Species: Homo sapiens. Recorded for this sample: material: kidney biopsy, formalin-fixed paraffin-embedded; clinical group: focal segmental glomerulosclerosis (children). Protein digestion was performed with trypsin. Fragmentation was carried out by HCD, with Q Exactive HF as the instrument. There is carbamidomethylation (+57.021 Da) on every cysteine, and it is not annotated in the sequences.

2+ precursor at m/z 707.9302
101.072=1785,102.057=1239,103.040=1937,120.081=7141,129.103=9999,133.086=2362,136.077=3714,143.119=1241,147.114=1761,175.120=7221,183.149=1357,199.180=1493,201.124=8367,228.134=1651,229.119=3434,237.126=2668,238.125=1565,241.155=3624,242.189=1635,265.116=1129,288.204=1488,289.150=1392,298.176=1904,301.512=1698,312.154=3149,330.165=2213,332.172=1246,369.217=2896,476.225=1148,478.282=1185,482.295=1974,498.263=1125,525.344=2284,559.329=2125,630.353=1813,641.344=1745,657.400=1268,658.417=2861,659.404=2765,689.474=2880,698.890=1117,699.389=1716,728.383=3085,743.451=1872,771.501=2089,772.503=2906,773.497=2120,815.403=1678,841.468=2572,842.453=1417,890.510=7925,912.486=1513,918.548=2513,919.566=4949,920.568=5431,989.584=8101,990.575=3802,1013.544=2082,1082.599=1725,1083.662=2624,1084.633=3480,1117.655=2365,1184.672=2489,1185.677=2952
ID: [+27.9949]-GVLKVFLENVIR
Confidence: 75%
Alternative assignments: GVLK[+27.9949]VFLENVIR (confidence 5%)
Protein match: Histone H4 (H4C1, P62805)
Position in protein: 57-68
Species: Homo sapiens
Neutral mass: 1413.846 Da
Explained peaks (first sequence):
immonium E 102.057
immonium F 120.081
y1 175.120
y2 288.204
b3 298.176
b5 525.344
y9 2+ 559.329
y5 630.353
y6 743.451
y7 890.510
y8 989.584
y9 1117.655